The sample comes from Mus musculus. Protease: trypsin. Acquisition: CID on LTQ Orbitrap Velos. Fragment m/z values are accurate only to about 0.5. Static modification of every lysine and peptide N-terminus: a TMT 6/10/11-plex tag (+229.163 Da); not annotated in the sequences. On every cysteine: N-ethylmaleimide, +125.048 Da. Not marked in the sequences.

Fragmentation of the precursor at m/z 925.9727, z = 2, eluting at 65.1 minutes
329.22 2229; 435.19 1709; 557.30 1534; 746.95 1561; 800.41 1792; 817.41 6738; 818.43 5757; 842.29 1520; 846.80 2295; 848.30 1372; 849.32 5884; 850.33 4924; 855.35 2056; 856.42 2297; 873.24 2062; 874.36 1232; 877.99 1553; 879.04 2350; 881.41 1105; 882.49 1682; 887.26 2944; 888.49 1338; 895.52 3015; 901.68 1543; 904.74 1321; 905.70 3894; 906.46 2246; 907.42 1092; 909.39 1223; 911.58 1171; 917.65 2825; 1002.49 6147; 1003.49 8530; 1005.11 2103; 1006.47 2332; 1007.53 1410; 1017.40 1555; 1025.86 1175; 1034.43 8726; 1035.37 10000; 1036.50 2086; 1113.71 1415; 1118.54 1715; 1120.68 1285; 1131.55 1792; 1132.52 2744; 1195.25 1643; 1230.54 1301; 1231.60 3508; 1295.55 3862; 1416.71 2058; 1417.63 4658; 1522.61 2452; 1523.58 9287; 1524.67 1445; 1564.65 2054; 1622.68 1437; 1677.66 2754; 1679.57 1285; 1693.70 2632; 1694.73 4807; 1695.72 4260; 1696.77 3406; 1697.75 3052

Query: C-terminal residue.
Arginine, i.e. R.

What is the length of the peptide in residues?
Length: 13 residues.

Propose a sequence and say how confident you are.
{"VCYEGQPVGEFIR": "secure"}

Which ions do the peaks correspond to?
329.22 -> b(1)+, 435.19 -> y(3)+, 557.30 -> b(2)+, 800.41 -> y(7)-NH3+, 817.41 -> y(7)+, 849.32 -> b(4)+, 1002.49 -> y(9)+, 1006.47 -> a(6)+, 1017.40 -> b(6)-NH3+, 1034.43 -> b(6)+, 1131.55 -> y(10)+, 1230.54 -> b(8)+, 1416.71 -> b(10)+, 1522.61 -> y(12)+

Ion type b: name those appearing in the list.
b1, b2, b4, b6, b8 and b10.

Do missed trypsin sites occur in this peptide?
Missed sites: 0.

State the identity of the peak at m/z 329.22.
Assignment for m/z 329.22: b(1)+, i.e. the first residue (V), charge 1+.

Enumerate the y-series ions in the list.
y3, y7, y9, y10 and y12.